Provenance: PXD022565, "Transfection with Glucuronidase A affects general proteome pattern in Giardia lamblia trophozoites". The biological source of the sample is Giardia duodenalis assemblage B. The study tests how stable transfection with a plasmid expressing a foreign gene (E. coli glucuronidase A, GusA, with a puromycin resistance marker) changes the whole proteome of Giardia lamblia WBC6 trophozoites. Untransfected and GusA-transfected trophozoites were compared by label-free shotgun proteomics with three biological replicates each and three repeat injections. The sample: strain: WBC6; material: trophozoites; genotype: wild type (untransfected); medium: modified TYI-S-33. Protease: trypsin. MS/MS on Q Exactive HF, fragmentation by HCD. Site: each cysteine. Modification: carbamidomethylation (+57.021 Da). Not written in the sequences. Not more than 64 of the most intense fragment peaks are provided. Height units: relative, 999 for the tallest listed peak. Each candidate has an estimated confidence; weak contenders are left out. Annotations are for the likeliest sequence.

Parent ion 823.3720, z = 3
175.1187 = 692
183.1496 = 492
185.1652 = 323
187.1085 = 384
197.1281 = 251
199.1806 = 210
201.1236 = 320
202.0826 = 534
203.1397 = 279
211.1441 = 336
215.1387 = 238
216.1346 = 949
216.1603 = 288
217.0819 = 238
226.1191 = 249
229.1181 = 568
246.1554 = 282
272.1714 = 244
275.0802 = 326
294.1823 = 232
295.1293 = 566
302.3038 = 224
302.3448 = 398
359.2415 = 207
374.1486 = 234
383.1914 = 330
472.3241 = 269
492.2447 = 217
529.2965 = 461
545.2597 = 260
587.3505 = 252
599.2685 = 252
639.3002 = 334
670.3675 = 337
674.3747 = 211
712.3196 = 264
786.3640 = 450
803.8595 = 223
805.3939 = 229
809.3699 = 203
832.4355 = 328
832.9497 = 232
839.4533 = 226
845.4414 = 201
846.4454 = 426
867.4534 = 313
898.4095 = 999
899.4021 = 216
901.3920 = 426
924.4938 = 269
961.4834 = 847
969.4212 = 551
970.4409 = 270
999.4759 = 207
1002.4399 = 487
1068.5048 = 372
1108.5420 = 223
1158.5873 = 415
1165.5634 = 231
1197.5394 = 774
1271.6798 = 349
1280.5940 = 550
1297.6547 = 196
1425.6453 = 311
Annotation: 187.1085 = b2 | 295.1293 = y2 | 383.1914 = int. PLGD | 492.2447 = int. TDFK | 639.3002 = y5 | 786.3640 = y6 | 898.4095 = b8 | 901.3920 = y7 | 970.4409 = b17-H2O^2 | 1002.4399 = y8 | 1108.5420 = b10 | 1165.5634 = b11 | 1280.5940 = b12
Sequence: SVWTHTGEPLGDWTDFKSEFE
Probability: 99%
Formula: C113H154N26O37 | Theoretical neutral mass: 2467.0968 Da | Precursor mass error: -1.1 ppm | Explained intensity: 24% | Bonds covered: 10 of 20 | Precursor neutral mass: 2467.094 Da | Peptide ends: one end was not made by the enzyme